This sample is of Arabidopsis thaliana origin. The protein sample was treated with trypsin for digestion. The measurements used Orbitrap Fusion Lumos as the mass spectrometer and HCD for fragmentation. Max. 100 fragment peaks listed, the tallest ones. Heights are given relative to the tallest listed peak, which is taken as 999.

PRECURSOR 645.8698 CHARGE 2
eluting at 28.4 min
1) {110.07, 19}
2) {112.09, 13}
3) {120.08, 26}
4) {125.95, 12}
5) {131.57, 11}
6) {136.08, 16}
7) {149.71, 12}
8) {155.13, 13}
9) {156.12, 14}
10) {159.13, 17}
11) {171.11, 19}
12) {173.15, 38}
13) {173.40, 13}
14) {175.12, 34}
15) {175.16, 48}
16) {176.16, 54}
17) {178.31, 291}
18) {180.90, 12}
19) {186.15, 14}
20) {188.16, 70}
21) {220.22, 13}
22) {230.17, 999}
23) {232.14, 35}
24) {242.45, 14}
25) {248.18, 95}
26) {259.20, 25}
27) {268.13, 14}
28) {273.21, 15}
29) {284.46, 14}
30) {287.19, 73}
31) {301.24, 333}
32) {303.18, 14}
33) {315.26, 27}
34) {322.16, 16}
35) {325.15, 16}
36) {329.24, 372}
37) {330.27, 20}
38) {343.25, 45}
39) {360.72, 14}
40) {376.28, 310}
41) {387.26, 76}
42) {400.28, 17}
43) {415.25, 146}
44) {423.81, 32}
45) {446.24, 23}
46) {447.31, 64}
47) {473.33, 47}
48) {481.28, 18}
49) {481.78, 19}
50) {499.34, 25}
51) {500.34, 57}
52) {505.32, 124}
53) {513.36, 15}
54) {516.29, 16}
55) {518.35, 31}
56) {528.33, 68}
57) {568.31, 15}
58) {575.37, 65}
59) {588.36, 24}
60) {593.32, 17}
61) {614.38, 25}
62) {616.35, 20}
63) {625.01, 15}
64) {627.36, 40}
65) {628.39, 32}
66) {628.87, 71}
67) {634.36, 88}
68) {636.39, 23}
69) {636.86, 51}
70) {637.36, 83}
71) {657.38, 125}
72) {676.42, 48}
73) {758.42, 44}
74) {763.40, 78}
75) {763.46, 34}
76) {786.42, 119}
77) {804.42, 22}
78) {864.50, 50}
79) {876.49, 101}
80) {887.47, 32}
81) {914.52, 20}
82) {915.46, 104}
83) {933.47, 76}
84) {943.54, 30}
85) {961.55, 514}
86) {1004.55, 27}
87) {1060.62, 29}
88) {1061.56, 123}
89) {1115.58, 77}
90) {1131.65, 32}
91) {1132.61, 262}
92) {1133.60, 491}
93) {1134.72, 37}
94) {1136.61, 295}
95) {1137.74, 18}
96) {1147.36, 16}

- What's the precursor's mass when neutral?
  Computed: 1289.725 Da. Method: (m/z − 1.00728) × 2.

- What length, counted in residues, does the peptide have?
  Peptide length = 7 residues.

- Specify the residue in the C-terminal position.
  Lysine, symbol K.

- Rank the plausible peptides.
  [+229.1629]-GQLEEEK[+229.1629] (99%)

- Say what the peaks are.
  230.17	whole tag
259.20	a(1)
287.19	b(1)
376.28	y(1)
387.26	a(2)
415.25	b(2)
500.34	a(3)
505.32	y(2)
528.33	b(3)
616.35	y(3)-H2O
634.36	y(3)
636.86	precursor-H2O++
637.36	precursor-NH3++
657.38	b(4)
758.42	a(5)
763.40	y(4)
786.42	b(5)
876.49	y(5)
887.47	a(6)
915.46	b(6)
1004.55	y(6)

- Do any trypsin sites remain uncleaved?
  Missed sites: 0.